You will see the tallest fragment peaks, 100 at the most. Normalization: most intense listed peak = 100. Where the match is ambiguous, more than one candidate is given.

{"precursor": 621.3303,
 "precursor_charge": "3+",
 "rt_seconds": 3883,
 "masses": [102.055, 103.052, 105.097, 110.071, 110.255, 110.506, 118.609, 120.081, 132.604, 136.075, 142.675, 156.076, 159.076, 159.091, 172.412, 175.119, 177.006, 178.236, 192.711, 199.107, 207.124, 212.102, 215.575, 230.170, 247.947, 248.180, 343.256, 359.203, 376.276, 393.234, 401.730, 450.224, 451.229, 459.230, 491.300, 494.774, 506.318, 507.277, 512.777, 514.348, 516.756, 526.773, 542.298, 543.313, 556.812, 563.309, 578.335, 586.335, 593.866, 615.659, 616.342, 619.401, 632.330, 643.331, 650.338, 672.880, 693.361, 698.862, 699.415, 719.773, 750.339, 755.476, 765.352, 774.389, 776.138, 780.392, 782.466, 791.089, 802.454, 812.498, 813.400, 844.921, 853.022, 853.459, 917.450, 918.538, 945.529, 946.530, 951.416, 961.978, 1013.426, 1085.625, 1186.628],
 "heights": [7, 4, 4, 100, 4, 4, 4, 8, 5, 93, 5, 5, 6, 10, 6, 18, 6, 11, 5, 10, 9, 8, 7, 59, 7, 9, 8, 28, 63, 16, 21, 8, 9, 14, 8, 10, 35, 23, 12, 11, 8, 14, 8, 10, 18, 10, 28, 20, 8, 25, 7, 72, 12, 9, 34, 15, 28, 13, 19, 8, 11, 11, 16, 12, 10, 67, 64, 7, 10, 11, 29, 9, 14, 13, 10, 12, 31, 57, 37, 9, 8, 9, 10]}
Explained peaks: y(1) +K[TMT6plex] 376.276, y(2) +D 491.300, y(3) +S 578.335, y(4) +D 693.361, y(5) +S 780.392, y(6) +H 917.450, y(6)++ 459.230, b(1) +[TMT6plex]-Y 393.234, b(2) +L 506.318, b(3) +L 619.401, b(4) +Y 782.466, b(5) +Y 945.529, y(6)-H2O++ 450.224, precursor-NH3+++ 615.659, immonium H 110.071, immonium Y 136.075, cleaved tag 230.170
Match: [TMT6plex]-YLLYYHSDSDK[TMT6plex], probability 99%
Modifications: a TMT 6/10/11-plex tag on the N-terminus and a TMT 6/10/11-plex tag on K11; Mass error: +1.5 ppm; Intensity explained: 48%; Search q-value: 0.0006; Protein: Ig-like domain-containing protein (A0ABI7XR15); Location: 79-89; Measured neutral mass: 1860.969 Da; Order not fixed by the main ion series: none

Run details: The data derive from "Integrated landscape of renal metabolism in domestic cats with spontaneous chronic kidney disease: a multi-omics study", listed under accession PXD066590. Organism: Felis catus. Enzyme: trypsin. The instrument used was Orbitrap Fusion Lumos.